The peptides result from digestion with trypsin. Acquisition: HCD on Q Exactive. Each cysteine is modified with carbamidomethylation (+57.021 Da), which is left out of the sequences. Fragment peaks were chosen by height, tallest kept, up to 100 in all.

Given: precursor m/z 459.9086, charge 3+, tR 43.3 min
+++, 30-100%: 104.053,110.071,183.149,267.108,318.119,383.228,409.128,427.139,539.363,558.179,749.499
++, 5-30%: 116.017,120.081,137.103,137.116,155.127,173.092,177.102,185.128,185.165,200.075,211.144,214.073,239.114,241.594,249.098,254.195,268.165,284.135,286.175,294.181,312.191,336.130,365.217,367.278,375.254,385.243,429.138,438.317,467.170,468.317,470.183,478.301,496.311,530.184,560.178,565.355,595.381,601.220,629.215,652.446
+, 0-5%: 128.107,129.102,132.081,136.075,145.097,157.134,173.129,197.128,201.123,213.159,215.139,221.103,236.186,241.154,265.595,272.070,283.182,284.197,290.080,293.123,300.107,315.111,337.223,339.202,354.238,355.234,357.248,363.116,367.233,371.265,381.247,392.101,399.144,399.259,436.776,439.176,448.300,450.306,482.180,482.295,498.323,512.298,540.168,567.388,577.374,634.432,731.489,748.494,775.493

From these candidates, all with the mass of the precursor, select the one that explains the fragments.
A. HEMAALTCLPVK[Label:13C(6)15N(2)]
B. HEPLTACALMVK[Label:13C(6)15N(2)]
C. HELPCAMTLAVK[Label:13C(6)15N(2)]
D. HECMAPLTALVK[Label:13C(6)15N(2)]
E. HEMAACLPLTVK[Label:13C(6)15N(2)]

Candidate D, HECMAPLTALVK[Label:13C(6)15N(2)].

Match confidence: confident, 99%
Peak labels: Imm-M 104.053 | Imm-H 110.071 | y1-H2O 137.116 | int TA-CO 145.097 | y1 155.127 | int AL-CO 157.134 | int TA 173.092 | int PL-CO 183.149 | int AL 185.128 | int LV-CO 185.165 | int LT-H2O 197.128 | int PL 211.144 | int LV 213.159 | b3++ 214.073 | int LT 215.139 | y2-H2O 236.186 | a2 239.114 | b2-H2O 249.098 | y2 254.195 | b2 267.108 | int LTA-H2O 268.165 | int EC-H2O 272.070 | int ALV 284.197 | int LTA 286.175 | int EC 290.080 | int PLT-H2O 294.181 | int PLT 312.191 | b5++ 315.111 | int CMA 363.116 | y3 367.278 | y7++ 375.254 | int APLT 383.228 | int TALV 385.243 | a3 399.144 | int LTAL 399.259 | b3-H2O 409.128 | b3 427.139 | y4 438.317 | int PLTAL 496.311 | a4 530.184 | y5 539.363 | b4-H2O 540.168 | b4 558.179 | int PLTALV 595.381 | a5 601.220 | b5 629.215 | y6-H2O 634.432 | y6 652.446 | y7-H2O 731.489 | y7 749.499